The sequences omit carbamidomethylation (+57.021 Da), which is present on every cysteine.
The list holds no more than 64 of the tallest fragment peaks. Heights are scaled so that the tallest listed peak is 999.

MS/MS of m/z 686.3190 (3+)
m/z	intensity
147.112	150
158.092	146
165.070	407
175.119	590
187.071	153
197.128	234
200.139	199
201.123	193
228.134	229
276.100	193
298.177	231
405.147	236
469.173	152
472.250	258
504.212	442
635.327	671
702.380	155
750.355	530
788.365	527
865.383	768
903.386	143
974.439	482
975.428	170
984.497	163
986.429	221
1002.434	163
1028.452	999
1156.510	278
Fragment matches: 158.092: y1-NH3 | 175.119: y1 | 200.139: internal-NL-CO | 228.134: internal-NL | 276.100: b2 | 405.147: b3 | 504.212: b4 | 635.327: y6 | 750.355: y7 | 788.365: b7 | 865.383: y8 | 1028.452: y9 | 1156.510: y10
Best match: M[Oxidation]QEVVANLQYDDGSGMKR (0.99)
Molecular formula: C84H137N25O31S2 | Error: -0.1 ppm | Cleavages seen: 10 of 17 | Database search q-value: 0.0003 | From protein: DNA damage-binding protein 1 (Ddb1, Q3U1J4) | Precursor neutral mass: 2055.935 Da

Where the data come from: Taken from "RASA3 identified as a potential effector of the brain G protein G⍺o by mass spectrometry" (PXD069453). Derived from Mus musculus. The peptides come from proteins digested with trypsin. MS used: Q Exactive Plus.